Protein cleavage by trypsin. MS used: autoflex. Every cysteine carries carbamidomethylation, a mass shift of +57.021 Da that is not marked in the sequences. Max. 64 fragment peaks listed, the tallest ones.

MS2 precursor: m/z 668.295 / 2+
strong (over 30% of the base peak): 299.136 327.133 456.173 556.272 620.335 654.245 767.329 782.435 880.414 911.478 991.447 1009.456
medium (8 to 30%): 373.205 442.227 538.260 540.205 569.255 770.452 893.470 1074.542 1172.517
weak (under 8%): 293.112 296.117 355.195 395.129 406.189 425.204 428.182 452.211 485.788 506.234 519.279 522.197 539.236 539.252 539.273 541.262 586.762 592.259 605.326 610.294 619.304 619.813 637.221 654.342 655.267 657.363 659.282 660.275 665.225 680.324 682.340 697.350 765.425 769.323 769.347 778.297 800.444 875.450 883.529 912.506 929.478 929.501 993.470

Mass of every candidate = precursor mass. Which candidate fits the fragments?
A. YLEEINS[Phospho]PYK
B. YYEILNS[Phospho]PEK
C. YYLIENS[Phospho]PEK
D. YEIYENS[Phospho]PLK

It's B: YYEILNS[Phospho]PEK. Looking at matched b and y ions, we get 2 for A, 12 for B, 8 for C and 5 for D.

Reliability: very strong, 99%
Ions assigned:
| m/z | ion |
|---|---|
| 1009.456 | y8 |
| 880.414 | y7 |
| 767.329 | y6 |
| 299.136 | a2 |
| 456.173 | b3 |
| 911.478 | y8-H3PO4 |
| 327.133 | b2 |
| 991.447 | y8-H2O |
| 654.245 | y5 |
| 782.435 | y7-H3PO4 |
| 556.272 | y5-H3PO4 |
| 1172.517 | y9 |
| 569.255 | b4 |
| 373.205 | y3 |
| 540.205 | y4 |
| 1074.542 | y9-H3PO4 |
| 442.227 | y4-H3PO4 |
| 428.182 | a3 |
| 654.342 | a5 |
| 293.112 | internal YE |
| 637.221 | y5-NH3 |
| 586.762 | y9++ |
| 541.262 | a4 |
| 519.279 | internal YEIL |
| 682.340 | b5 |
| 619.304 | parent-H3PO4++ |
| 395.129 | internal LNS[Phospho] |
| 522.197 | y4-H2O |
| 355.195 | y3-H2O |
| 659.282 | parent-H2O++ |